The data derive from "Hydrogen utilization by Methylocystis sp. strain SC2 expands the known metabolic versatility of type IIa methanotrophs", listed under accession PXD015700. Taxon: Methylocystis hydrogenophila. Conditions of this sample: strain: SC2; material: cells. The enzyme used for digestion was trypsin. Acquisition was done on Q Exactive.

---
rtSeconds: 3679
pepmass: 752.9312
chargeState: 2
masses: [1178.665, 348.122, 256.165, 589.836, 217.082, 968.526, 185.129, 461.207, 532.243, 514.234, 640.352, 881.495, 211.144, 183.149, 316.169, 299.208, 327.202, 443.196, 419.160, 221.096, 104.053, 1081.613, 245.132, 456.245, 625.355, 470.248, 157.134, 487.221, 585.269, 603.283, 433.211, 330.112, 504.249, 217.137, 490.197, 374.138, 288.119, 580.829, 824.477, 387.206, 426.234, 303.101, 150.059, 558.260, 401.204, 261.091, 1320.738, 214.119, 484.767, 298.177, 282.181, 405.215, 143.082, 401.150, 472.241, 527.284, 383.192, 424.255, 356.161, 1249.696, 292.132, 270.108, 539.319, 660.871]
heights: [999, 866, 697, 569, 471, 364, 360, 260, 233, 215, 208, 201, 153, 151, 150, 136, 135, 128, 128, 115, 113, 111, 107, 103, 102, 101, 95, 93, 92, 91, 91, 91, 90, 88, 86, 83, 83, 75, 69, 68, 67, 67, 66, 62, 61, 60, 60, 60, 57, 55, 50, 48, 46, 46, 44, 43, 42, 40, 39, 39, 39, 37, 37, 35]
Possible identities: {"LAAAPLSGAIGIGHTR": "confident, 99%"}
Modified residues: none | Formula: C66H113N21O19 | Monoisotopic mass: 1503.8522 Da | Explained intensity: 53% | Residues whose order the peaks leave open: L1-A2, A9-I10, G11-I12, G13-R16
Ion assignments: 470.25: y_4+ | 640.35: y_6+ | 824.48: y_8+ | 881.50: y_9+ | 968.53: y_10+ | 484.77: y_10++ | 1081.61: y_11+ | 1178.67: y_12+ | 589.84: y_12++ | 1249.70: y_13+ | 625.36: y_13++ | 1320.74: y_14+ | 660.87: y_14++ | 185.13: b_2+ | 256.17: b_3+ | 327.20: b_4+ | 424.26: b_5+ | 580.83: y_12-H2O++ | 157.13: a_2+ | 299.21: a_4+ | 143.08: AA internal | 183.15: PL-CO internal | 211.14: PL internal | 214.12: AAA internal | 282.18: APL internal | 298.18: PLS internal | 426.23: PLSGA internal | 539.32: PLSGAI internal